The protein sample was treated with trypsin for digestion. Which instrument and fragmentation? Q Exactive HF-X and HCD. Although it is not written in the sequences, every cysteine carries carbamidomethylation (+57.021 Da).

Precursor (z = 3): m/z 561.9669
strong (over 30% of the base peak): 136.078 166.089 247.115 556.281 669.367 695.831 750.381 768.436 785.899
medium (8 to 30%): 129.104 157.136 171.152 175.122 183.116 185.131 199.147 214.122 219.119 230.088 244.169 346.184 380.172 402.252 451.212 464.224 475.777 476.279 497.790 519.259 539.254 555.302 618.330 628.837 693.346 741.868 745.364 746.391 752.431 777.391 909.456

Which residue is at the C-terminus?
R, that is, arginine.

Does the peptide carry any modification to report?
Negative.

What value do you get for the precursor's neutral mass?
1682.879 Da, from (m/z − 1.00728) × 3.

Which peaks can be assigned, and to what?
a2	157.136
y1	175.122
b2	185.131
y3	402.252
y8(2+)	497.790
y9(2+)	555.302
y10(2+)	628.837
y12-17(2+)	741.868
b13-18(2+)	746.391
y12(2+)	750.381
y6	752.431
y13-17(2+)	777.391
y13(2+)	785.899

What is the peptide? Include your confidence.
{"IANEFDNKNHVQVR": "near certain"}

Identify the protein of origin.
Flippase (MX635_07905, A0AAW8R9E4, Carnobacterium divergens), residues 266 to 279; the same sequence is also encoded elsewhere (other genes: 1).